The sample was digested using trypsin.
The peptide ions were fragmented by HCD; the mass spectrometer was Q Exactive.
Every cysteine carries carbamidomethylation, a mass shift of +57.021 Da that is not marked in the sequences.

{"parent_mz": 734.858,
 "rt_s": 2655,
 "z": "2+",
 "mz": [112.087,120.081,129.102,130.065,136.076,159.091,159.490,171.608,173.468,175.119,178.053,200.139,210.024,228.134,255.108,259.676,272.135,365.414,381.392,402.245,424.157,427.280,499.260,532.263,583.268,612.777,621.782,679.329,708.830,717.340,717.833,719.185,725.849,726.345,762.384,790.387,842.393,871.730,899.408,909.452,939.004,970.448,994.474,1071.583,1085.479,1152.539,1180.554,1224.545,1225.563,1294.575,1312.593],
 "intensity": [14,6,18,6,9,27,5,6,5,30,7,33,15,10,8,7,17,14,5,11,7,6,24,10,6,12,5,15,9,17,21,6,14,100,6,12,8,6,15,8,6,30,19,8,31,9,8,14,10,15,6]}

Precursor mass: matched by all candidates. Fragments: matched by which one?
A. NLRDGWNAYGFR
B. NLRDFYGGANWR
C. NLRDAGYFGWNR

(C)
b and y ions matched: 6 for A, 7 for B and 12 for C.

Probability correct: 99%
Fragment matches: 112.087: immonium R-NH3, 120.081: immonium F, 136.076: immonium Y, 159.091: immonium W, 175.119: y1, 200.139: a2, 228.134: b2, 272.135: y2-NH3, 499.260: b4, 532.263: y4, 612.777: y10-NH3++, 679.329: y5, 725.849: prec-H2O++, 726.345: prec-NH3++, 762.384: a7, 790.387: b7, 842.393: y6, 899.408: y7, 970.448: y8, 994.474: b9, 1085.479: y9, 1180.554: b10, 1224.545: y10-NH3